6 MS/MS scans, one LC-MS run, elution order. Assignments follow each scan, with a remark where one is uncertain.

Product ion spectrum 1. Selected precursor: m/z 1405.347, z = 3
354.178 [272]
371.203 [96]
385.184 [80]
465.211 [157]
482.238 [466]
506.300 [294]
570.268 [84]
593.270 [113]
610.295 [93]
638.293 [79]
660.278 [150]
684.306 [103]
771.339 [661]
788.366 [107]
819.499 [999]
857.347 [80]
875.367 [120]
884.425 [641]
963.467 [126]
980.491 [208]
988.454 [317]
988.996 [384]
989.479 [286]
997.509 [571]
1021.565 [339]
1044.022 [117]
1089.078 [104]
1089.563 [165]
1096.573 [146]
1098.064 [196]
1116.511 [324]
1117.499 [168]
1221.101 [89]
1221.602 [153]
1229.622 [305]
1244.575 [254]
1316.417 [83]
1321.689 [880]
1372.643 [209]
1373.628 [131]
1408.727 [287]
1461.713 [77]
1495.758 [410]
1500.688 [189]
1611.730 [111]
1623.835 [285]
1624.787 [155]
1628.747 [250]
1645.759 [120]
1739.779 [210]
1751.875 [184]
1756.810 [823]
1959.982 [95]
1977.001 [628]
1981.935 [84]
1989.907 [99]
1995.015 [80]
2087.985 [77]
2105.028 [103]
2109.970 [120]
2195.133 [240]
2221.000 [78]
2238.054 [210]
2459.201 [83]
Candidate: HGSTNYSQLQQQQQQPQQQPQQQSSPQVIISNNN[Ammonia-loss]SPR
Certainty: 35%
Could also be: HGSTNYSQLQQQQQQPQQQPQQQSSPQVIISNN[Ammonia-loss]NSPR - 30%; HGSTNYSQLQQQQQQPQQQPQQQSSPQVIISN[Ammonia-loss]NNSPR - 5%
The fragments leave the site open.
Annotated peaks, assuming the first: 354.178 [int(QQP)] | 385.184 [int(QQQ)] | 482.238 [int(QQQP)] | 570.268 [y5] | 660.278 [b6] | 684.306 [y6] | 771.339 [y7] | 857.347 [b8-H2O] | 875.367 [b8] | 884.425 [y8] | 980.491 [y9-NH3] | 988.454 [b9] | 988.996 [y18²⁺] | 997.509 [y9] | 1044.022 [y19-H2O²⁺] | 1096.573 [y10] | 1116.511 [b10] | 1221.101 [y22-NH3²⁺] | 1221.602 [y22-NH3²⁺ 13C] | 1229.622 [y22²⁺] | 1244.575 [b11] | 1321.689 [y12] | 1372.643 [b12] | 1408.727 [y13] | 1495.758 [y14] | 1500.688 [b13] | 1611.730 [b14-NH3] | 1623.835 [y15] | 1628.747 [b14] | 1739.779 [b15-NH3] | 1751.875 [y16] | 1756.810 [b15] | 1959.982 [y18-NH3] | 1977.001 [y18] | 1981.935 [b17] | 2105.028 [y19] | 2109.970 [b18] | 2221.000 [b19-NH3] | 2238.054 [b19]

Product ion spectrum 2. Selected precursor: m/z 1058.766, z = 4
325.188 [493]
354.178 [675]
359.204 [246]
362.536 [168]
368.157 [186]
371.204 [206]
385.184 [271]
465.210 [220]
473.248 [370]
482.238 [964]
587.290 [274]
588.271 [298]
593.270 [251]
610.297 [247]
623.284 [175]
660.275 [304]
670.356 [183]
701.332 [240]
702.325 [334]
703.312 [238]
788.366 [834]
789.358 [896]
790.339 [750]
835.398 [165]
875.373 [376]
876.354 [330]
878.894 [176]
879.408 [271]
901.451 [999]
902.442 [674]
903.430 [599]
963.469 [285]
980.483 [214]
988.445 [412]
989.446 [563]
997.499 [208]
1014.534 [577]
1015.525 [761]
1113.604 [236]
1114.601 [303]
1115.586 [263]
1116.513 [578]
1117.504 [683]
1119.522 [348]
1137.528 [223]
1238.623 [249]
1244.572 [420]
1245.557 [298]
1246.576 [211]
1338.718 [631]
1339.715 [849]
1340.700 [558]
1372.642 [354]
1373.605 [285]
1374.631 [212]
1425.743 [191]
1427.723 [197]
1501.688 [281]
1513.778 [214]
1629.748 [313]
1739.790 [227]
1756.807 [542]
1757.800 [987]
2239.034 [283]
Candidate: HGSTNYSQLQQQQQQPQQQPQQQSSPQ[Deamidated]VIISNNNSPR
Certainty: 20%
Could also be: HGSTNYSQLQQ[Deamidated]QQQQPQQQPQQQSSPQVIISNNNSPR - 15%; HGSTNYSQLQQQQQQPQQQPQQQSSPQVIISNNNSPR via the M+1 peak - 10%; HGSTNYSQLQQQQQQPQQQPQQ[Deamidated]QSSPQVIISNNNSPR - 10%
Annotated peaks, assuming the first: 354.178 [int(QQP)] | 359.204 [y3] | 385.184 [int(QQQ)] | 473.248 [y4] | 482.238 [int(QQQP)] | 587.290 [y5] | 660.275 [b6] | 670.356 [y12²⁺] | 701.332 [y6] | 788.366 [y7] | 875.373 [b8] | 878.894 [b15²⁺] | 901.451 [y8] | 988.445 [b9] | 997.499 [y9-NH3] | 1014.534 [y9] | 1113.604 [y10] | 1114.601 [y10 13C] | 1116.513 [b10] | 1119.522 [b19²⁺] | 1238.623 [y22²⁺] | 1244.572 [b11] | 1339.715 [y12] | 1372.642 [b12] | 1513.778 [y14] | 1739.790 [b15-NH3] | 1756.807 [b15] | 1757.800 [b15 13C]

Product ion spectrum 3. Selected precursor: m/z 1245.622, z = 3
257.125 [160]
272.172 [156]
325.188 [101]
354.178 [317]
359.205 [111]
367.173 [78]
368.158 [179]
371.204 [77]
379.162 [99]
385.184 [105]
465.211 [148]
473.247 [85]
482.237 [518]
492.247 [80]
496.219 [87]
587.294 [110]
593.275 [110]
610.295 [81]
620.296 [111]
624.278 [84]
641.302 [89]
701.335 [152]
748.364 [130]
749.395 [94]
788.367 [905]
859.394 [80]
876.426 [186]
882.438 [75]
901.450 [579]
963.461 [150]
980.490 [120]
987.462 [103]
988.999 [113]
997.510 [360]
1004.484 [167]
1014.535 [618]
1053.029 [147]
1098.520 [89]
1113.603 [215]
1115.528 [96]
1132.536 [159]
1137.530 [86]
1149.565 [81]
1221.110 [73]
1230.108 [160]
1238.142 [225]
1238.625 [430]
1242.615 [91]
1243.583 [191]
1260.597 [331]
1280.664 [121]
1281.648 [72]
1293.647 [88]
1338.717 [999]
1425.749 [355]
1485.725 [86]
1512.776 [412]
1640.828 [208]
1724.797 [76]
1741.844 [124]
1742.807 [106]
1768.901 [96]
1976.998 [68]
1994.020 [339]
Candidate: YSQLQQQQQQPQQQPQQQSSPQVIISNNNSPR
Certainty: 99%
Could also be: none
Molecular formula: C155H248N52O56; Theoretical neutral mass: 3733.8157 Da; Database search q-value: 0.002; Termini: one end was not made by the enzyme
Annotated peaks: 257.125 [int(QQ)] | 272.172 [y2] | 325.188 [int(PQV)] | 354.178 [int(QQP)] | 359.205 [y3] | 379.162 [b3] | 385.184 [int(QQQ)] | 473.247 [y4] | 482.237 [int(QQQP)] | 492.247 [b4] | 587.294 [y5] | 701.335 [y6] | 748.364 [b6] | 788.367 [y7] | 859.394 [b7-NH3] | 876.426 [b7] | 901.450 [y8] | 987.462 [b8-NH3] | 988.999 [y18-NH3²⁺] | 997.510 [y18²⁺] | 1004.484 [b8] | 1014.535 [y9] | 1053.029 [y19-NH3²⁺] | 1113.603 [y10] | 1132.536 [b9] | 1243.583 [b10-NH3] | 1260.597 [b10] | 1293.647 [y23-NH3²⁺] | 1338.717 [y12] | 1425.749 [y13] | 1485.725 [b12] | 1512.776 [y14] | 1640.828 [y15] | 1724.797 [b14-NH3] | 1741.844 [b14] | 1768.901 [y16] | 1976.998 [y18-NH3] | 1994.020 [y18]

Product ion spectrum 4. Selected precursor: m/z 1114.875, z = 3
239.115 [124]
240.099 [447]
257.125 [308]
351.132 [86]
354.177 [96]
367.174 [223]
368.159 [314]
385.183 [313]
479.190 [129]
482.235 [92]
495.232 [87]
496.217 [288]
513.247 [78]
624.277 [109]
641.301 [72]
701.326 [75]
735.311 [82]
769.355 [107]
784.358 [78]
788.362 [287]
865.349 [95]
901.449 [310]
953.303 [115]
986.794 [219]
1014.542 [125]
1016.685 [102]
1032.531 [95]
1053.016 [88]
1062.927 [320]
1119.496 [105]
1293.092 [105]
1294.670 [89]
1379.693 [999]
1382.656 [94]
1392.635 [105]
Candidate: QQQQQQQQQQQQQQQQQQQQQQQHIK
Certainty: 30%
Could also be: QQQQQQQQQQQQQQQQQQQQQQQHLK - 30%
These differ only by I and L, which have the same mass.
Annotated peaks, assuming the first: 239.115 [b2-H2O] | 240.099 [b2-NH3] | 257.125 [b2] | 367.174 [b3-H2O] | 368.159 [b3-NH3] | 385.183 [b3] | 495.232 [b4-H2O] | 496.217 [b4-NH3] | 513.247 [b4] | 624.277 [b5-NH3] | 641.301 [b5] | 769.355 [b6] | 1392.635 [b11-NH3]

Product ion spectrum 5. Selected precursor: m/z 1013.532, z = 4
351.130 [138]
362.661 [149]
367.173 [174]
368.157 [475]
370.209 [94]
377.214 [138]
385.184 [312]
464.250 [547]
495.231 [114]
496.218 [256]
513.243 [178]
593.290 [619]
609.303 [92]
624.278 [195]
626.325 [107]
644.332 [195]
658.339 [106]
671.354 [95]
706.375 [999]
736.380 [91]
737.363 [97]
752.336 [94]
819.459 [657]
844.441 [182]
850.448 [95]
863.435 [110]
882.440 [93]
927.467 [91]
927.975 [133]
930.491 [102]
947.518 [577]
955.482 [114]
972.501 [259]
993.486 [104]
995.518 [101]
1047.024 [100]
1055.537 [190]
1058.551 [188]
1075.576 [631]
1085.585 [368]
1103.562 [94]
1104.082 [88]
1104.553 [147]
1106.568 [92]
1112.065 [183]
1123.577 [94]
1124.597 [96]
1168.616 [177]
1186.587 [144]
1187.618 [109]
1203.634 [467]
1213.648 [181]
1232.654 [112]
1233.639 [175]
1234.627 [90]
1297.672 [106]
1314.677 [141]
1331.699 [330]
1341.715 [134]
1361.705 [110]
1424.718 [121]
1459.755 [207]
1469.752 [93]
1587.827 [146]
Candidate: KEEAK[Carboxymethyl]SLQIQQQQQQQQLLQQQQQQQILESTTR
Certainty: 35%
Could also be: K[Carboxymethyl]EEAKSLQIQQQQQQQQLLQQQQQQQILESTTR - 35%
The fragments leave the site open.
Annotated peaks, assuming the first: 370.209 [int(QIQ)] | 377.214 [y3] | 385.184 [int(QQQ)] | 464.250 [y4] | 513.243 [int(QQQQ)] | 593.290 [y5] | 626.325 [b5-H2O] | 644.332 [b5] | 671.354 [b11²⁺] | 706.375 [y6] | 819.459 [y7] | 844.441 [b7] | 863.435 [b14²⁺] | 927.467 [b15²⁺] | 927.975 [b15²⁺ 13C] | 930.491 [y8-NH3] | 947.518 [y8] | 955.482 [b8-NH3] | 972.501 [b8] | 1047.024 [b17-NH3²⁺] | 1055.537 [b17²⁺] | 1058.551 [y9-NH3] | 1075.576 [y9] | 1085.585 [b9] | 1103.562 [b18-NH3²⁺] | 1112.065 [b18²⁺] | 1168.616 [b19²⁺] | 1203.634 [y10] | 1213.648 [b10] | 1232.654 [b20²⁺] | 1314.677 [y11-NH3] | 1331.699 [y11] | 1341.715 [b11] | 1424.718 [b23²⁺] | 1459.755 [y12] | 1469.752 [b12] | 1587.827 [y13]

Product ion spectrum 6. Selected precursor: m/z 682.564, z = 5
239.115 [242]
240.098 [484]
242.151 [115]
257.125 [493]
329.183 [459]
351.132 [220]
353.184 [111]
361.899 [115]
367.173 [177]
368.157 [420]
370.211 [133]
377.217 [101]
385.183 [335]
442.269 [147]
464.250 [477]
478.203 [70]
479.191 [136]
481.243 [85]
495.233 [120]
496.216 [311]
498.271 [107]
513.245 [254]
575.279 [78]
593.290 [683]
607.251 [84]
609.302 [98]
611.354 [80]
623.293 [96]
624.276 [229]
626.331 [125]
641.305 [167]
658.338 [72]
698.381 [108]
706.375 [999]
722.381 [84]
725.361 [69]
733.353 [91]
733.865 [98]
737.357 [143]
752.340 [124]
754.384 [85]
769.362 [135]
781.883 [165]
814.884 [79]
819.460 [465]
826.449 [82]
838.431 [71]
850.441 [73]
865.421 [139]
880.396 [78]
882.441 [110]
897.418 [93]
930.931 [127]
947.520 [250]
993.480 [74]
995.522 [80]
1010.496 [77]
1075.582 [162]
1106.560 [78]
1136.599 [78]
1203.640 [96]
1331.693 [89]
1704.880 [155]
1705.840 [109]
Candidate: SLQIQQQQQQQQLLQQQQQQQILESTTR via the M+1 peak
Certainty: 85%
Could also be: none
Molecular formula: C141H239N47O51; Theoretical neutral mass: 3406.7553 Da; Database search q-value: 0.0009
Annotated peaks: 329.183 [b3] | 370.211 [int(QIQ)] | 377.217 [y3] | 385.183 [int(QQQ)] | 442.269 [b4] | 464.250 [y4] | 498.271 [int(QIQQ)] | 513.245 [int(QQQQ)] | 575.279 [y5-H2O] | 593.290 [y5] | 698.381 [b6] | 706.375 [y6] | 819.460 [y7] | 826.449 [b7] | 947.520 [y8] | 1075.582 [y9] | 1136.599 [p³⁺] | 1203.640 [y10] | 1331.693 [y11]

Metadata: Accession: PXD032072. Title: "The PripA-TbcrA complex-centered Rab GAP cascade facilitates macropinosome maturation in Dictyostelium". The sample originates from Dictyostelium discoideum. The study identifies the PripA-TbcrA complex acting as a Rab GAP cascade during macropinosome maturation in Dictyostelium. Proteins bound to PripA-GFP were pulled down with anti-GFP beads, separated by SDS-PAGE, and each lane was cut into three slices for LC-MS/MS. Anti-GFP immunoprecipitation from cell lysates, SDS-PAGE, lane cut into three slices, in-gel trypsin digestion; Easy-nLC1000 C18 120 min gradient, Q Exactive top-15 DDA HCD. Proteins were proteolysed with trypsin. The peptide ions were fragmented by HCD; the mass spectrometer was Q Exactive.